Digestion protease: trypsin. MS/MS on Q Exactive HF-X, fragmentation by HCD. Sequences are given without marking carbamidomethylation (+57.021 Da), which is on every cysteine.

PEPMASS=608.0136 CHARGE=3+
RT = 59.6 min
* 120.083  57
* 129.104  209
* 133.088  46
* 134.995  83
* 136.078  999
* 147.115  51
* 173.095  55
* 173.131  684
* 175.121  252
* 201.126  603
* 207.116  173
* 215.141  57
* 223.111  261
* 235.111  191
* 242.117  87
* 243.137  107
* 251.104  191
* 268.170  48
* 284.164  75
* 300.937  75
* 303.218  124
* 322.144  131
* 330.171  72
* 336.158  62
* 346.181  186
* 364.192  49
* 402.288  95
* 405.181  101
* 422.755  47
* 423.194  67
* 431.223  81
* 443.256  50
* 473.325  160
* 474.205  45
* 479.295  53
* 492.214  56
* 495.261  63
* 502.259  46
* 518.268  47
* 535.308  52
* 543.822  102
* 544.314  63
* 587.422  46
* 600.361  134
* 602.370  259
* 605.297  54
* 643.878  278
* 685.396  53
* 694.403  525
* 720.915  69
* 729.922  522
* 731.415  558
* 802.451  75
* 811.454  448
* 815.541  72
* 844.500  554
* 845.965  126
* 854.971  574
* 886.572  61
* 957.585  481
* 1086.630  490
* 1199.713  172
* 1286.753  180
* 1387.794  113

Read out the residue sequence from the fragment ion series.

Precursor record: m/z 608.0136 | charge 3+ | neutral mass 1821.019 Da.

y series read C-terminus first; origin at water plus a proton (19.018):
y1 175.121: +156.103 = R
y2 303.218: +128.097 = K
y3 402.288: +99.070 = V
y4 473.325: +71.037 = A
y5 602.370: +129.045 = E
y6 731.415: +129.045 = E
y7 844.500: +113.085 = L/I
y8 957.585: +113.085 = L/I
y9 1086.630: +129.045 = E
y10 1199.713: +113.083 = L/I
y11 1286.753: +87.040 = S
y12 1387.794: +101.041 = T
Last y ion to whole peptide (MH+): 434.23 = an unresolved gap

Reading the b ions from the N-terminus, with a proton (1.007) as the start:
b2 201.126: +200.119 = a gap, perhaps L/I + S, or T + V
b3 364.192: +163.066 = Y

Across the two ladders, b 364.192 to the complement of y 1387.794: 71.05 = A

So far the sequence reads <gap 200.119>YATSLELLEEAVKR, with masses in place of the unread parts. Each L may be isoleucine.

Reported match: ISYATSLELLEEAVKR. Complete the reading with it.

The gap of 200.119 is IS, calculated 200.116.
Calculated mass 1820.988 Da; observed 1821.019 Da.

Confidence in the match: 99%
Annotated peaks:
- 136.078: immonium Y
- 173.095: int. AT
- 173.131: a2
- 175.121: y1
- 201.126: b2
- 207.116: int. YA-CO
- 215.141: int. LE-CO
- 223.111: int. SY-CO
- 235.111: int. YA
- 243.137: int. LE
- 251.104: int. SY
- 303.218: y2
- 322.144: int. SYA
- 330.171: int. SLE
- 336.158: int. YAT
- 346.181: b3-H2O
- 364.192: b3
- 402.288: y3
- 422.755: y7^2
- 423.194: int. SYAT
- 443.256: int. SLEL
- 473.325: y4
- 479.295: y8^2
- 518.268: b5-H2O
- 535.308: y9-NH3^2
- 543.822: y9^2
- 600.361: y10^2
- 602.370: y5
- 605.297: b6-H2O
- 643.878: y11^2
- 685.396: y12-H2O^2
- 694.403: y12^2
- 720.915: y13-H2O^2
- 729.922: y13^2
- 731.415: y6
- 802.451: y14-H2O^2
- 811.454: y14^2
- 844.500: y7
- 845.965: y15-H2O^2
- 854.971: y15^2
- 957.585: y8
- 1086.630: y9
- 1199.713: y10
- 1286.753: y11
- 1387.794: y12